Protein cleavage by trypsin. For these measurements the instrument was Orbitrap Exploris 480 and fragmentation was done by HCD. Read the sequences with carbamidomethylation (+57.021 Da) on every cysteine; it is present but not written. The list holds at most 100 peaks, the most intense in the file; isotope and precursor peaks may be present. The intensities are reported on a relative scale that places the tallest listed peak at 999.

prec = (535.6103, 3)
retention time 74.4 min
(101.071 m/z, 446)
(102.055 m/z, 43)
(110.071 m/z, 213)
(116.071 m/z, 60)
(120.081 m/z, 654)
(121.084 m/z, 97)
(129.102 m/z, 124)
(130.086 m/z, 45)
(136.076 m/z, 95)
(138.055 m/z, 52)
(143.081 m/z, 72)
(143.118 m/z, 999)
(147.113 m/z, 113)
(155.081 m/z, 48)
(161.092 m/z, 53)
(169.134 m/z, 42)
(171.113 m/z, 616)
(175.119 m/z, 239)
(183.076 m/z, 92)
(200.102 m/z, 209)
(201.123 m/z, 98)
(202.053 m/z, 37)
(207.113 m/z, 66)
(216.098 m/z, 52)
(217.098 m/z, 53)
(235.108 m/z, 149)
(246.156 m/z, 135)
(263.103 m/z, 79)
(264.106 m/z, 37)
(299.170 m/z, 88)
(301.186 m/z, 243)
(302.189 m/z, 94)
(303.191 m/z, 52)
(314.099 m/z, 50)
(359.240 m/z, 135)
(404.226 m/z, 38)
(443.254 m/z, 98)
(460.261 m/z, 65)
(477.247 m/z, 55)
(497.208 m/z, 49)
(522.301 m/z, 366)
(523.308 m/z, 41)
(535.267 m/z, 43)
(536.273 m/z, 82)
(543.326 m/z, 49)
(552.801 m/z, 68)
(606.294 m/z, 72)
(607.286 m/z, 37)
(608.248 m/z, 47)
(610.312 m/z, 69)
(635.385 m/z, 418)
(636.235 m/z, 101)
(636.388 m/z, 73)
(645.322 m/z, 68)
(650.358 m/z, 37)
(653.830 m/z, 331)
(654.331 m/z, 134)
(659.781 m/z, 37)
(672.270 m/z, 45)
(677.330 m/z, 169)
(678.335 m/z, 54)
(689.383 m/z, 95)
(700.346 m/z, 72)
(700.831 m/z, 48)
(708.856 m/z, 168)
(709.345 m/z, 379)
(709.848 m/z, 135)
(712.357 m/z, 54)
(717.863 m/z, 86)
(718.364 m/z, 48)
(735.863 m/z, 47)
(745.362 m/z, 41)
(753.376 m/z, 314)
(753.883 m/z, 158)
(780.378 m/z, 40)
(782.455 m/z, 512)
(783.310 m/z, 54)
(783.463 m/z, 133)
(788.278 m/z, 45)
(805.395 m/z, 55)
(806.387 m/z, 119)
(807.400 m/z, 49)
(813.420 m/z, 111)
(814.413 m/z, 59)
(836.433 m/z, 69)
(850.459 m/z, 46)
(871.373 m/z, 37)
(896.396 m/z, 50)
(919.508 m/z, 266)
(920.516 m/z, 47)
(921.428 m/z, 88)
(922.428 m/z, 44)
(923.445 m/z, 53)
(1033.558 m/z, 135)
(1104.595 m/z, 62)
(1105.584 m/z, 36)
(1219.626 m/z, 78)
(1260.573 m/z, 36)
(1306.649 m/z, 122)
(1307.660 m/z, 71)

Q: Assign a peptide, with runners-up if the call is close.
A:
1. VAQSDANHFLYLAR | secure, 99%

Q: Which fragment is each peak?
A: 175.119 y1; 246.156 y2; 359.240 y3; 522.301 y4; 635.385 y5; 782.455 y6; 919.508 y7; 460.261 y7++; 1033.558 y8; 1104.595 y9; 552.801 y9++; 1219.626 y10; 610.312 y10++; 1306.649 y11; 653.830 y11++; 717.863 y12++; 753.376 y13++; 171.113 b2; 299.170 b3; 645.322 y11-NH3++; 708.856 y12-H2O++; 709.345 y12-NH3++; 143.118 a2; 200.102 internal AQ; 216.098 internal QS; 101.071 imm Q; 110.071 imm H; 120.081 imm F; 136.076 imm Y; 121.084 imm F isotope; 523.308 y4 isotope; 636.388 y5 isotope; 654.331 y11++ isotope; 709.848 y12-NH3++ isotope; 718.364 y12++ isotope; 753.883 y13++ isotope; 783.463 y6 isotope; 920.516 y7 isotope; 1307.660 y11 isotope

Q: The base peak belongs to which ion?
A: m/z 143.118 is assigned as a2, that is, the first 2 residues (VA), charge 1+, minus CO.

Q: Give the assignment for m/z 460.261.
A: That's y7++ at m/z 460.261, in other words the last 7 residues (HFLYLAR), charge 2+.